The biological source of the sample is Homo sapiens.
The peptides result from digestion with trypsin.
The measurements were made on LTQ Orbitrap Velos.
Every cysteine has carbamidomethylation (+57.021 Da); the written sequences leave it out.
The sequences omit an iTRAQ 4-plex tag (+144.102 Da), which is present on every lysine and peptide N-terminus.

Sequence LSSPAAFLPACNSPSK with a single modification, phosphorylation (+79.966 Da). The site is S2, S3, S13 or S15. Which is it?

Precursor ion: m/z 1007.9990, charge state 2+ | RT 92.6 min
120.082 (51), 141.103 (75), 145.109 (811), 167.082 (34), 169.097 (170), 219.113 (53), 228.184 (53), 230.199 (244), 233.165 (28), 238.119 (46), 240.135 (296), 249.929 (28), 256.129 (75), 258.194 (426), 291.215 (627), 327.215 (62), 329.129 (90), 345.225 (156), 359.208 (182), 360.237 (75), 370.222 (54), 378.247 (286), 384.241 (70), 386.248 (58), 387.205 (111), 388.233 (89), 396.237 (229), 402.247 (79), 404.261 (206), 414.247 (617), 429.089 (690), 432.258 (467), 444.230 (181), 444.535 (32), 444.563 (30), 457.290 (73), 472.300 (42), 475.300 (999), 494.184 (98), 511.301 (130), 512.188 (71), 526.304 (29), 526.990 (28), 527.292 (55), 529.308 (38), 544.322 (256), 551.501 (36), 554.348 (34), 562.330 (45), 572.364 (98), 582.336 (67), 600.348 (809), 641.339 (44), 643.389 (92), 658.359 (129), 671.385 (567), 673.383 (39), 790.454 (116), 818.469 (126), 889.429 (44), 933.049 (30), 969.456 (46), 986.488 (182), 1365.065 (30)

Take y2 at 378.247 and y3 at 475.300: this evidence fits S13 and not S15. The signal assigned to b3 at 432.258, b5 at 600.348 and b6 at 671.385 is compatible with S13 and not with S3. Placement on S13 fits b3 at 432.258, b5 at 600.348 and b6 at 671.385; placement on S2 does not. The site is S13, and the peptide is written LSSPAAFLPACNS[+79.9663]PSK.

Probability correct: 99%
Peak identities:
m/z 475.300: y3
m/z 145.109: whole tag
m/z 600.348: b5
m/z 291.215: y1
m/z 414.247: b3-H2O
m/z 671.385: b6
m/z 432.258: b3
m/z 258.194: b1
m/z 240.135: int PAA
m/z 378.247: y2
m/z 544.322: y4-H3PO4
m/z 230.199: a1
m/z 404.261: a3
m/z 986.488: y8-H3PO4
m/z 169.097: int PA
m/z 345.225: b2
m/z 511.301: b4-H2O
m/z 658.359: y5-H3PO4
m/z 387.205: int PAAF
m/z 643.389: a6
m/z 329.129: int PAC
m/z 141.103: int PA-CO
m/z 256.129: int SPA
m/z 360.237: y2-H2O
m/z 457.290: y3-H2O
m/z 582.336: b5-H2O
m/z 327.215: b2-H2O
m/z 219.113: int AF
m/z 120.082: immonium F
m/z 238.119: int SPA-H2O
m/z 889.429: y7-H3PO4
m/z 529.308: b4